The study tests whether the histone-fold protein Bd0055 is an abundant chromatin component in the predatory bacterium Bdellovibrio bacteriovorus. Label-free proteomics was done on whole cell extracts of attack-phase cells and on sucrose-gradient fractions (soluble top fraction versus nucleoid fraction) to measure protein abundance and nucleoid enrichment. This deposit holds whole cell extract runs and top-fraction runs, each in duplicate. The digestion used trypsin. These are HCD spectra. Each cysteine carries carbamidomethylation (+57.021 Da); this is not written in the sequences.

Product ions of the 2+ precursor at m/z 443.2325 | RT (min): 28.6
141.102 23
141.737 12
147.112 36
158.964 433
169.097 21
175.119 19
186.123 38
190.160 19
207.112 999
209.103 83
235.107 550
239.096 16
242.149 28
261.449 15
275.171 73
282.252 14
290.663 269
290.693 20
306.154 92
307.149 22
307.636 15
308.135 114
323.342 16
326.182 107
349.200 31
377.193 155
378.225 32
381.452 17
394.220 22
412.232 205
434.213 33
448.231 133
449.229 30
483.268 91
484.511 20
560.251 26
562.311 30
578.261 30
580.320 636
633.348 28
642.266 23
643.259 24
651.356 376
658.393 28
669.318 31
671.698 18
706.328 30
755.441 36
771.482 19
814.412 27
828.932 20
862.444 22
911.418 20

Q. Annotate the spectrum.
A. 147.112 y1+ +K; 275.171 y3+ +AG; 412.232 y4+ +H; 483.268 y5+ +A; 580.320 y6+ +P; 290.663 y6++; 651.356 y7+ +A; 326.182 y7++; 814.412 y8+ +Y; 235.107 b2+ +AY; 306.154 b6++; 186.123 y2-H2O+; 394.220 y4-H2O+; 207.112 a2+; 141.102 int AP-CO; 169.097 int AP; 209.103 int AH; 377.193 int APAH; 434.213 int PAHAG

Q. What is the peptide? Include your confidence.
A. AYAPAHAGK
Match confidence: 99%
Other candidates: n/a

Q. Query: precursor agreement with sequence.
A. The error is 0.0 ppm, given a calculated m/z of 443.2325.

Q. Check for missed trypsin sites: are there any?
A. Missed cleavages: none.